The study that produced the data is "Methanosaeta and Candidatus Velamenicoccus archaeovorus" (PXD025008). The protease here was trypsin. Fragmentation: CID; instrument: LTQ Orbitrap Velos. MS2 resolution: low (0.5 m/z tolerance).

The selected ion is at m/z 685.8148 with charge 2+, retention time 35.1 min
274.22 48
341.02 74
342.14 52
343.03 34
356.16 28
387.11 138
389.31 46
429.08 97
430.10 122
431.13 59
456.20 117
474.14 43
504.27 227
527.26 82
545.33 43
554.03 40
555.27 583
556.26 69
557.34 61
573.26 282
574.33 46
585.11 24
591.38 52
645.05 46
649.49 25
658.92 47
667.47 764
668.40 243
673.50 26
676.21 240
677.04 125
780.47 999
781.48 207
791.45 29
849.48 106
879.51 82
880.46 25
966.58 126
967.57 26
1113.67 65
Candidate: EQM[Oxidation]SVLYDDVR
Match confidence: very high
Elemental formula: C57H91N15O22S | Theoretical neutral mass: 1369.6184 Da | Mass error: -2.4 ppm | Share of listed intensity explained: 63% | Bonds covered: 8 of 10 | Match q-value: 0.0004 | Neutral mass: 1369.615 Da | Stretches of unproven order: E1-Q2, V10-R11
Fragment assignments: 274.22: y_2 | 389.31: y_3 | 504.27: y_4 | 667.47: y_5 | 780.47: y_6 | 879.51: y_7 | 966.58: y_8 | 1113.67: y_9 | 591.38: b_5 | 649.49: y_5-H2O | 387.11: b_3-H2O | 474.14: b_4-H2O | 573.26: b_5-H2O | 849.48: b_7-H2O | 668.40: y_5+i | 781.48: y_6+i | 880.46: y_7+i | 967.57: y_8+i